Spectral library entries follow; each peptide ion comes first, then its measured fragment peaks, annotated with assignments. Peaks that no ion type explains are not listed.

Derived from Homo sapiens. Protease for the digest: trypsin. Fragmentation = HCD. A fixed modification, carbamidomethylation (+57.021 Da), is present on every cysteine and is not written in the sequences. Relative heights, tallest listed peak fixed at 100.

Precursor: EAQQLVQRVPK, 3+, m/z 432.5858
(101.072 78) imm(Q)
(102.056 16) a1
(129.102 100) y1-H2O
(130.086 15) y1-NH3
(147.113 27) y1
(173.093 29) a2
(183.077 78) b2-H2O
(226.155 30) y2-H2O
(244.166 86) y2
(311.135 46) b3-H2O
(314.199 7) y5++
(328.161 5) internal-AQQ
(363.736 32) y6++
(384.236 25) internal-VQR
(420.277 11) y7++
(475.793 25) y8-NH3++
(483.304 6) internal-VQRV
(497.319 19) internal-LVQR
(499.332 19) y4
(539.822 14) y9-NH3++
(610.371 22) y5-NH3
(627.394 76) y5
(726.463 65) y6
(839.541 24) y7
Reliability: secure

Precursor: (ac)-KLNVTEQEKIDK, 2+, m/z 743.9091
(129.102 14) y1-H2O
(143.118 5) a1
(147.114 3) y1
(171.113 11) b1
(262.139 8) y2
(375.223 4) y3
(398.239 6) b3
(469.313 3) a4
(497.310 3) b4
(503.321 4) y4
(604.822 2) b10-NH3++
(613.353 3) b10++
(662.342 3) b11-NH3++
(670.857 7) b11++
(734.903 100) prec-H2O++
(760.424 3) y6
(889.459 3) y7
(984.507 3) b8
(990.510 19) y8
(1089.582 7) y9
(1112.600 5) b9
(1203.625 19) y10
(1316.704 7) y11
Reliability: secure

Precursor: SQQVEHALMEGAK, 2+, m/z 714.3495
(129.102 17) y1-H2O
(130.086 11) y1-NH3
(147.112 24) y1
(199.071 9) b2-NH3
(200.139 10) y2-H2O
(216.097 72) b2
(218.149 11) y2
(228.133 8) internal-QV
(275.170 44) y3
(318.111 5) internal-MEG
(327.129 14) b3-NH3
(339.167 6) internal-QVE-H2O
(344.155 62) b3
(357.174 5) internal-QVE
(386.203 8) y4-H2O
(404.212 19) y4
(415.228 7) a4
(426.196 4) b4-NH3
(428.719 7) y8++
(443.224 22) b4
(451.227 4) internal-EHAL
(535.253 30) y5
(542.777 6) y10++
(554.258 4) b5-H2O
(572.265 10) b5
(597.799 33) y11-H2O++
(598.293 47) y11-NH3++
(606.804 34) y11++
(648.336 29) y6
(661.824 8) y12-H2O++
(662.318 17) y12-NH3++
(670.830 5) y12++
(681.333 8) a6
(705.344 16) prec-H2O++
(705.839 25) prec-NH3++
(709.325 21) b6
(719.373 53) y7
(780.360 22) b7
(856.431 83) y8
(893.444 27) b8
(967.461 13) y9-H2O
(985.473 100) y9
(1024.483 14) b9
(1084.542 71) y10
(1153.527 22) b10
(1194.598 11) y11-H2O
(1195.575 25) y11-NH3
(1210.546 10) b11
(1212.597 41) y11
(1281.589 17) b12
Reliability: secure